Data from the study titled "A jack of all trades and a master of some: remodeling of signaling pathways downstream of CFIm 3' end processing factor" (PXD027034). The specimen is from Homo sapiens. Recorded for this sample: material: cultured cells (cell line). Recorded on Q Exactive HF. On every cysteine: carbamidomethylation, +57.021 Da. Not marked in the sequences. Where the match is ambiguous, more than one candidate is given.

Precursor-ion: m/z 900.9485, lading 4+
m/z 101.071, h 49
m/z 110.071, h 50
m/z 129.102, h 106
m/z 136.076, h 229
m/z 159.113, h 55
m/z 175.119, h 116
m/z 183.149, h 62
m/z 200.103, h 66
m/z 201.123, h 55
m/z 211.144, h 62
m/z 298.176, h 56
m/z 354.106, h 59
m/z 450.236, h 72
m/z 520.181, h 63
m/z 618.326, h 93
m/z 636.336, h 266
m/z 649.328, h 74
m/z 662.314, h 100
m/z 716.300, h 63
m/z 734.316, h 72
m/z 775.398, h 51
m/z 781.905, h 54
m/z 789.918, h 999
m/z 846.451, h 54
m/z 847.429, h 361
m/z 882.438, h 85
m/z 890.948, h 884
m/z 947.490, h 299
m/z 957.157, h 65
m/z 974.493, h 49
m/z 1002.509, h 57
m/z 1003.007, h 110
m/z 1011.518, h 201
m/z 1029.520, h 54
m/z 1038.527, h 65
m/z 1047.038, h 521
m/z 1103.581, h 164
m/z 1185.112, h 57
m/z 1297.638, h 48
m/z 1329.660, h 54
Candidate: unassigned